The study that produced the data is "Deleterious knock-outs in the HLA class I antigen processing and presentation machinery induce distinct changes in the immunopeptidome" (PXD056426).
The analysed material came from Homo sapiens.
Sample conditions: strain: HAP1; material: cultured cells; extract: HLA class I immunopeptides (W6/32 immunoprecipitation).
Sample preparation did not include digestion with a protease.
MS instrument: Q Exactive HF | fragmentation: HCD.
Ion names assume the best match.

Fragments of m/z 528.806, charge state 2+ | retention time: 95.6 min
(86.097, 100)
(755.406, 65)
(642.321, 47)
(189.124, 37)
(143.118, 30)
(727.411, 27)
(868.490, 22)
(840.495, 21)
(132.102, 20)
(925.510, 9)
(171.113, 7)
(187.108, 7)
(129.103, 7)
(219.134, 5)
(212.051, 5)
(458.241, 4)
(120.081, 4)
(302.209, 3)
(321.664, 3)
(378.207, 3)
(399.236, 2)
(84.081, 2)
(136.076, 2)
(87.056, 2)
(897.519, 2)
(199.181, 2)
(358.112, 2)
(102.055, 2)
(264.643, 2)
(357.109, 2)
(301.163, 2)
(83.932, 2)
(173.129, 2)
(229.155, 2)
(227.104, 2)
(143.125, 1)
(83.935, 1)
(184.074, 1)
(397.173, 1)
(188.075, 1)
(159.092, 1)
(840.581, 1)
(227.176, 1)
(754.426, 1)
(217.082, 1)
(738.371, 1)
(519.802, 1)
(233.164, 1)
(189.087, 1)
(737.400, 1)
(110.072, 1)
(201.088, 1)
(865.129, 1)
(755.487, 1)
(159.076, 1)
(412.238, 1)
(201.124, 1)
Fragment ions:
132.102 y1+ +I
189.124 y2+ +G
302.209 y3+ +I
399.236 b3+ +REL
264.643 b4++ +E
642.321 b5+ +N
321.664 b5++
755.406 b6+ +L
378.207 b6++
868.490 b7+ +I
925.510 b8+ +G
171.113 y2-H2O+
737.400 b6-H2O+
727.411 a6+
840.495 a7+
897.519 a8+
519.802 prec-H2O++
199.181 int. LI-CO
227.176 int. LI
86.097 imm(L/I)
87.056 imm(N)
102.055 imm(E)
Best match: RELENLIGI, 0.99
Elemental formula: C46H81N13O15
Calculated monoisotopic mass: 1055.5975 Da
Intensity explained: 79%
Source protein: Centromere protein R (ITGB3BP, Q13352)
Location: 117-125
Order not fixed by the main ion series: R1-L3